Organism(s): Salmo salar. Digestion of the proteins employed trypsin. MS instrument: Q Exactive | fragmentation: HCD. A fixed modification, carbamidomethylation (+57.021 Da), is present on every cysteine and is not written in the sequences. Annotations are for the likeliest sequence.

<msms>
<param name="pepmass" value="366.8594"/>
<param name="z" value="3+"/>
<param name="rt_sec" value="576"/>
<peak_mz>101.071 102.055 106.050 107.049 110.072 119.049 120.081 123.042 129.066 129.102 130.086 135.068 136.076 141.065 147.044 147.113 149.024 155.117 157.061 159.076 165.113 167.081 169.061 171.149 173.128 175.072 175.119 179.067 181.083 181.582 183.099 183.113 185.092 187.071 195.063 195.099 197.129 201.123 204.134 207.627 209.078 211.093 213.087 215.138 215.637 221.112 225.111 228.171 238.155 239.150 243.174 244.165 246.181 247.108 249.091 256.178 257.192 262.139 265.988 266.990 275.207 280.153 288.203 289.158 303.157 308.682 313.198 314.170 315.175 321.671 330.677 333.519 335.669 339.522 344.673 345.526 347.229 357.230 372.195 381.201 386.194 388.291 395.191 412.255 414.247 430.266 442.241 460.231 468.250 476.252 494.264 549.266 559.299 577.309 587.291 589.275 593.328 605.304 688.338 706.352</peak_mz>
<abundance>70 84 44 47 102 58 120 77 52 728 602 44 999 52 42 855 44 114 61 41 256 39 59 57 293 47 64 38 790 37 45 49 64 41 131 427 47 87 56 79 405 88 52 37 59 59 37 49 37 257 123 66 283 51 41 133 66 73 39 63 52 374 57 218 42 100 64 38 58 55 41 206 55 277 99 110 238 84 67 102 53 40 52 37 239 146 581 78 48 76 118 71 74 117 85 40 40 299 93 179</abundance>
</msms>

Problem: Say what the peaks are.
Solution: imm. Y at 136.076 | y1 at 147.113 | y1-H2O at 129.102 | y1-NH3 at 130.086 | b4 at 442.241 | b5 at 605.304 | y2 at 246.181 | b2-NH3 at 239.150 | y3-H2O++ at 165.113 | a4 at 414.247 | y3 at 347.229 | y4-CH4SO at 430.266 | b2 at 256.178 | b2-NH3++ at 120.081 | y4 at 494.264 | a5 at 577.309 | precursor-CH4SO+++ at 345.526 | b6-CH4SO at 688.338 | b5-H2O at 587.291 | imm. E at 102.055 | y4-H2O at 476.252 | b3 at 313.198 | y2-H2O at 228.171 | b5++ at 303.157 | y5-CH4SO at 593.328

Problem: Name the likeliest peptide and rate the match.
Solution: VRGEYM(ox)TVK
ID confidence: high
Could also be: none in contention